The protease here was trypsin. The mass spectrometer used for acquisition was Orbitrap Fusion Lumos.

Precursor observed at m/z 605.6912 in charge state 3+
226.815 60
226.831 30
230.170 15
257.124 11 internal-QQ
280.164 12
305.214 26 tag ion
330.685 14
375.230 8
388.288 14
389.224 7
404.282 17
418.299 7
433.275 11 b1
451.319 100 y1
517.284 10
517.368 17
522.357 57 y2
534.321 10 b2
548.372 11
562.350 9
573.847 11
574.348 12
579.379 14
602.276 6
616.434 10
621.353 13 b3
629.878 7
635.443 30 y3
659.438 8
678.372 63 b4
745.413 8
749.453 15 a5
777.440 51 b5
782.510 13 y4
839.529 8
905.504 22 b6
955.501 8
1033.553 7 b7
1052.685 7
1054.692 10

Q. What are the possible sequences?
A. [TMTpro]-QTSGVQQFLAK[TMTpro]
Probability: 99%

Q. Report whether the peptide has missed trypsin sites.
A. It has none.

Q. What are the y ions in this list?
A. y1, y2, y3 and y4.

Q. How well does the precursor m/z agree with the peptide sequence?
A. Error in ppm: -1.6 (calculated m/z 605.6922).

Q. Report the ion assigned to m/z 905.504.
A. The ion at m/z 905.504 is b6, corresponding to the first 6 residues (QTSGVQ), charge 1+.